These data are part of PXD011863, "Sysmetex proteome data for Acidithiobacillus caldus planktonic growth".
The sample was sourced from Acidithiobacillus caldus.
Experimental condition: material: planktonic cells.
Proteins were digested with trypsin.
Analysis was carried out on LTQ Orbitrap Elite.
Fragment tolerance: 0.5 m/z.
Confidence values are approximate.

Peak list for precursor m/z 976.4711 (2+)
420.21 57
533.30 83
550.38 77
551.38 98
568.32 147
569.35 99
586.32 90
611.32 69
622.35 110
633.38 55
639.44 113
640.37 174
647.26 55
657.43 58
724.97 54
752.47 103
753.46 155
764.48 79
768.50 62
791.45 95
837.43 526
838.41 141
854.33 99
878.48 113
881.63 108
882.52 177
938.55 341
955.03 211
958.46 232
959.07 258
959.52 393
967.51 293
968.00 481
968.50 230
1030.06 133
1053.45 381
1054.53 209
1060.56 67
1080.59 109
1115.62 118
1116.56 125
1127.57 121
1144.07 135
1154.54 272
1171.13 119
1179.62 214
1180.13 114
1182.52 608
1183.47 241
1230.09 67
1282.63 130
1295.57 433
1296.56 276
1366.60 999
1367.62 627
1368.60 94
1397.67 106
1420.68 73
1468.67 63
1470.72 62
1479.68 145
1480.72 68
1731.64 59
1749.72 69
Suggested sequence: SLGNTIALEDTPEEMFGK
Confidence: 99%
Could also be: nothing close
PTMs: none
Chemical formula: C84H134N20O31S
Precursor mass error: +1.6 ppm
Explained intensity: 57%
Source protein: Tyrosine--tRNA ligase (tyrS, A0A1E7YQ47)
Position in protein: 233-250
Protein's organism: Acidithiobacillus caldus
Stretches of unproven order: S1-T5, P12-E13, M15-K18
Peak identities: 611.32 y5; 837.43 y7; 938.55 y8; 1053.45 y9; 1182.52 y10; 1295.57 y11; 1366.60 y12; 1479.68 y13; 586.32 b6; 657.43 b7; 1115.62 b11; 1470.72 b14; 568.32 b6-H2O; 640.37 b7-NH3; 752.47 b8-H2O; 753.46 b8-NH3; 882.52 b9-NH3; 1731.64 b16-NH3; 639.44 y11-H2O^2+ or b7-H2O; 967.51 precursor-H2O^2+; 838.41 y7 isotope; 1054.53 y9 isotope; 1183.47 y10 isotope; 1296.56 y11 isotope; 1367.62 y12 isotope; 1480.72 y13 isotope